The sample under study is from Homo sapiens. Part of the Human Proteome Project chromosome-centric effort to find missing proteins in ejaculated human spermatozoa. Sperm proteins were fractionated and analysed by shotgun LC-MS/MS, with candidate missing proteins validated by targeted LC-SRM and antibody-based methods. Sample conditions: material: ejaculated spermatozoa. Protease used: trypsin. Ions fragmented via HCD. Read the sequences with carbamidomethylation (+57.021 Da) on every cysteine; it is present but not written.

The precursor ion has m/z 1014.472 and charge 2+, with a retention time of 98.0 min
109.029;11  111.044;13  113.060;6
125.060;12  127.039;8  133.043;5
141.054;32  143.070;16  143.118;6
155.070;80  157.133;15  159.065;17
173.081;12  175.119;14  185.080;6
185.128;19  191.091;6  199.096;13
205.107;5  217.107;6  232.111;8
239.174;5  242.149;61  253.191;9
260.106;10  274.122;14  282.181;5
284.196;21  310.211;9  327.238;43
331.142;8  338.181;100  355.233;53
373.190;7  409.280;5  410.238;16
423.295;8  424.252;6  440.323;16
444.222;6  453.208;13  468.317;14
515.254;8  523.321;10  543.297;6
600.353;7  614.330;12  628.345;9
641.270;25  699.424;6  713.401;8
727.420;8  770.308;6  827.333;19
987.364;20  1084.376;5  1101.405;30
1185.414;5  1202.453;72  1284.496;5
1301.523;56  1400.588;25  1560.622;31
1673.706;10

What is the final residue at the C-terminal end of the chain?
It is arginine (R).

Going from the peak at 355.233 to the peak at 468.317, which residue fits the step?
Subtraction gives 113.084, which matches the residue mass of leucine or isoleucine (L/I) (113.084).

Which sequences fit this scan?
1. ALGLLCVVTNCGEGMDYR | high

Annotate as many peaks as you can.
y2: 338.181
y10: 1202.453
b3: 242.149
y11: 1301.523
b4: 355.233
a4: 327.238
y13: 1560.622
y9: 1101.405
y12: 1400.588
y5: 641.270
int(LGL): 284.196
y8: 987.364
y7: 827.333
b2: 185.128
a5: 440.323
a2: 157.133
y1: 175.119
b5: 468.317
int(LC): 274.122
y3: 453.208
int(CV): 260.106
y14: 1673.706
b6: 628.345
b7: 727.420
int(CV-CO): 232.111
int(LCV): 373.190
a6: 600.353
y6: 770.308
a7: 699.424
immonium C(cam): 133.043
y11-NH3: 1284.496
y9-NH3: 1084.376

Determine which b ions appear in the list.
b2, b3, b4, b5, b6 and b7.

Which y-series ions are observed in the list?
y1, y2, y3, y5, y6, y7, y8, y9, y10, y11, y12, y13 and y14.

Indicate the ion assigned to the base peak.
The signal at m/z 338.181 is annotated y2: the last 2 residues (YR), charge 1+.